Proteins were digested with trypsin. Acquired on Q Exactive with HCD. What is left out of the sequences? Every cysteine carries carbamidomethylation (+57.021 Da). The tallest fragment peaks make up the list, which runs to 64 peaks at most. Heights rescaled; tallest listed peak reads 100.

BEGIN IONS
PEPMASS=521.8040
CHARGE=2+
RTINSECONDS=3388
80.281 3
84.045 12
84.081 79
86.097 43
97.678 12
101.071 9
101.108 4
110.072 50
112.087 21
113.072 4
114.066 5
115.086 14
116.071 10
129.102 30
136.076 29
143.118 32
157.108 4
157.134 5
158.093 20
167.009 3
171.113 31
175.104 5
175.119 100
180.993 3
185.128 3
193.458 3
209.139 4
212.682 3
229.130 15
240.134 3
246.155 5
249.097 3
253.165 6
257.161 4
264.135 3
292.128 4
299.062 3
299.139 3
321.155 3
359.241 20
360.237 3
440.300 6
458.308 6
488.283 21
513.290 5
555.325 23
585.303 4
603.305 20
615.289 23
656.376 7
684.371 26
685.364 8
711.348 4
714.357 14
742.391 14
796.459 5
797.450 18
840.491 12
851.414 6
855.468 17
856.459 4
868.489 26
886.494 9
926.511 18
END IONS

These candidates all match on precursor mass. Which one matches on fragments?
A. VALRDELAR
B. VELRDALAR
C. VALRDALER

A
Ion types: b and y; matched: 11 for A, 6 for B and 7 for C.

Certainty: 99%
Peaks accounted for: imm. E-H2O 84.05 | imm. L/I 86.10 | imm. R-NH3 112.09 | a(2) 143.12 | y(1)-H2O 157.11 | int(AL-CO) 157.13 | y(1)-NH3 158.09 | b(2) 171.11 | y(1) 175.12 | int(AL) 185.13 | y(2)-NH3 229.13 | y(2) 246.16 | y(3) 359.24 | b(4) 440.30 | y(4) 488.28 | precursor-NH3++ 513.29 | b(5) 555.33 | y(5)-H2O 585.30 | y(5) 603.31 | a(6) 656.38 | b(6) 684.37 | y(6)-NH3 742.39 | b(7) 797.45 | a(8) 840.49 | y(7)-NH3 855.47 | b(8) 868.49 | y(8)-NH3 926.51
Probably co-isolated: KQYYQHVYNYR/3 at m/z 521.26, with b(2) 257.16 | y(4) 615.29 | b(5) 711.35 | y(5) 714.36 | y(6) 851.41